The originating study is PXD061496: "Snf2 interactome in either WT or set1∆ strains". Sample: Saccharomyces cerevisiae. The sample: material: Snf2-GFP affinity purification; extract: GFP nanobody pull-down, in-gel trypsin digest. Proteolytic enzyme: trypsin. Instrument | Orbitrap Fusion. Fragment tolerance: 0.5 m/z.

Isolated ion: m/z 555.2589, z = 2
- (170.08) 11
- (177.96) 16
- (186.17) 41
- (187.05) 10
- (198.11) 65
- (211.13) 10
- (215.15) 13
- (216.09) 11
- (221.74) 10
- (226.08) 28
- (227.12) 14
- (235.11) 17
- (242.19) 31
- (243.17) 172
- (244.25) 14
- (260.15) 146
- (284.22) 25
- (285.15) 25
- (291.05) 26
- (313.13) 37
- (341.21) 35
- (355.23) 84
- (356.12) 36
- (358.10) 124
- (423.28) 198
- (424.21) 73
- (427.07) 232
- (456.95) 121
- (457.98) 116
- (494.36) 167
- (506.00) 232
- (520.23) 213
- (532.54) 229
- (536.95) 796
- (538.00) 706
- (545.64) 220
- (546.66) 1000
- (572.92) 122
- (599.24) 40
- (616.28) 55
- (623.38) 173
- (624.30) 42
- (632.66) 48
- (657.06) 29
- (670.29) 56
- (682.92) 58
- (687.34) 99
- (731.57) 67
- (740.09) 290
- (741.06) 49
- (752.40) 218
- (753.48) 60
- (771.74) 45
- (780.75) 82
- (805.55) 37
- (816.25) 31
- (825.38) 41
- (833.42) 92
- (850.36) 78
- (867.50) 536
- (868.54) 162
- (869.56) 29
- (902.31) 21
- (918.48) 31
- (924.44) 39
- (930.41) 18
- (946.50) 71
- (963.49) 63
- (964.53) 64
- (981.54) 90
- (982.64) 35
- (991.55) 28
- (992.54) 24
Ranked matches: {"[Carbamidomethyl]-ANDEEAYIK": "45%"}
Observed mass: 1108.503 Da
Peak annotations: a2 (215.15); b2-NH3 (226.08); y2-H2O (242.19); b2 (243.17); y2 (260.15); b3-NH3 (341.21); b3 (358.10); y3 (423.28); y3 iso1 (424.21); y4 (494.36); p-H2O²⁺ (546.66); b5-NH3 (599.24); b5 (616.28); y5 (623.38); y5 iso1 (624.30); b6-NH3 (670.29); b6 (687.34); y6 (752.40); y6 iso1 (753.48); b7-NH3 (833.42); b7 (850.36); y7 (867.50); y7 iso1 (868.54); b8-NH3 (946.50); y8-NH3 (964.53); y8 (981.54); y8 iso1 (982.64)